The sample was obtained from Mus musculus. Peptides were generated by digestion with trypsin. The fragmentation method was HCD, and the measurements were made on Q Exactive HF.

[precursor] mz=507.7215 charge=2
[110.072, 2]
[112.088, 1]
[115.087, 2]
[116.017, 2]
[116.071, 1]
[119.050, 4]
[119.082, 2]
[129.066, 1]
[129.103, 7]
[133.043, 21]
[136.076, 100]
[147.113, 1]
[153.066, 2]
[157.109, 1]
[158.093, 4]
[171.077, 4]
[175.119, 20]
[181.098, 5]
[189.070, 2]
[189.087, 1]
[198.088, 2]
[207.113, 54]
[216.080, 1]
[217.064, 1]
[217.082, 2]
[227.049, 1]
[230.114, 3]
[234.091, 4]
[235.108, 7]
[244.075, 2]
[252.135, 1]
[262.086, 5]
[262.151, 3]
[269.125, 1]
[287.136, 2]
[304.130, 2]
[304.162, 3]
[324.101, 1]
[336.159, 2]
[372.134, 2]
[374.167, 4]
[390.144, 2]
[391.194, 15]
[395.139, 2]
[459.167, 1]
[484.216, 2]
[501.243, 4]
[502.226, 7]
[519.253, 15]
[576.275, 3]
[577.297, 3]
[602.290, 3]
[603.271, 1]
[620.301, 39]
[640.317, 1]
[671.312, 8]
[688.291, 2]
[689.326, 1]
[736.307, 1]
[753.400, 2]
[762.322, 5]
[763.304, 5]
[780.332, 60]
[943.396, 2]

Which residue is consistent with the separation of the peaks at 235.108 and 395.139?
For a gap of 160.031, the match is cysteine (C) with carbamidomethylation, with residue mass 160.031.

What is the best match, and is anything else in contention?
AYC[Carbamidomethyl]TQSER [secure, 99%]

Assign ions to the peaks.
175.119 is y1 | 304.162 is y2 | 391.194 is y3 | 519.253 is y4 | 620.301 is y5 | 780.332 is y6 | 943.396 is y7 | 235.108 is b2 | 395.139 is b3 | 157.109 is y1-H2O | 158.093 is y1-NH3 | 287.136 is y2-NH3 | 374.167 is y3-NH3 | 501.243 is y4-H2O | 502.226 is y4-NH3 | 602.290 is y5-H2O | 603.271 is y5-NH3 | 762.322 is y6-H2O | 763.304 is y6-NH3 | 207.113 is a2 | 189.087 is internal SE-CO | 217.082 is internal SE | 230.114 is internal TQ | 234.091 is internal C[Carbamidomethyl]T-CO | 244.075 is internal C[Carbamidomethyl]T-H2O | 262.086 is internal C[Carbamidomethyl]T | 324.101 is internal YC[Carbamidomethyl] | 372.134 is internal C[Carbamidomethyl]TQ-H2O | 390.144 is internal C[Carbamidomethyl]TQ | 112.088 is R-NH3 immonium | 133.043 is C(cam) immonium | 136.076 is Y immonium

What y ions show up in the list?
y1, y2, y3, y4, y5, y6 and y7.

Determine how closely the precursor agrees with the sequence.
We calculate m/z 507.7191, so the error is +4.7 ppm.